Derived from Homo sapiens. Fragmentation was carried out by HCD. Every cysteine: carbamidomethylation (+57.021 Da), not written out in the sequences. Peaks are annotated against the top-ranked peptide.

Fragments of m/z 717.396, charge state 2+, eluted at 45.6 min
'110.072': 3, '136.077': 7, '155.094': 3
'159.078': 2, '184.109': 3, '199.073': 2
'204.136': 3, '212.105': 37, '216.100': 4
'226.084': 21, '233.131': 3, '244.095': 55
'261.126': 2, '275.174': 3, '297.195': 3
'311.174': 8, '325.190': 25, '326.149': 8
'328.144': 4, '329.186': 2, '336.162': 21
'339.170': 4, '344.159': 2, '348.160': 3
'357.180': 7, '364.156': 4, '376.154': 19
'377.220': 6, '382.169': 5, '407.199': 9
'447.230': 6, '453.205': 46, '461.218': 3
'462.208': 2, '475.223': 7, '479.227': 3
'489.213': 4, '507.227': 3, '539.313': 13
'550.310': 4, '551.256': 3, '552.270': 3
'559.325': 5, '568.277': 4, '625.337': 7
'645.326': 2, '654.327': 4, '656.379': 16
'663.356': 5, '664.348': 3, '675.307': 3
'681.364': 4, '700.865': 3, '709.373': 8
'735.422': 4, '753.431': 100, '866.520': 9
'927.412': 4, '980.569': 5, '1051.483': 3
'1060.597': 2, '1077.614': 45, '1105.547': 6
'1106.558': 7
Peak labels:
204.136	y2
275.174	y3
559.325	y7
656.379	y8
753.431	y9
377.220	y9^2
866.520	y10
980.569	y11
1077.614	y12
539.313	y12^2
244.095	b2
357.180	b3
568.277	b5
681.364	b6
1060.597	y12-17
226.084	b2-18
339.170	b3-18
551.256	b5-17
663.356	b6-18
216.100	a2
329.186	a3
184.109	int PN-28
212.105	int PN
325.190	int NIP
Top hit: ENIPNLPPGGGLAGK
Reliability: 0.99
PTMs: none
Calculated mass: 1432.7674 Da
Cleavages seen: 9 of 14
From protein: Protein phosphatase 1B (PPM1B, O75688)
Residues: 345-359
Protein's organism: Homo sapiens
Precursor neutral mass: 1432.777 Da
Residues the ladder does not order: E1-N2, G9-L12, G14-K15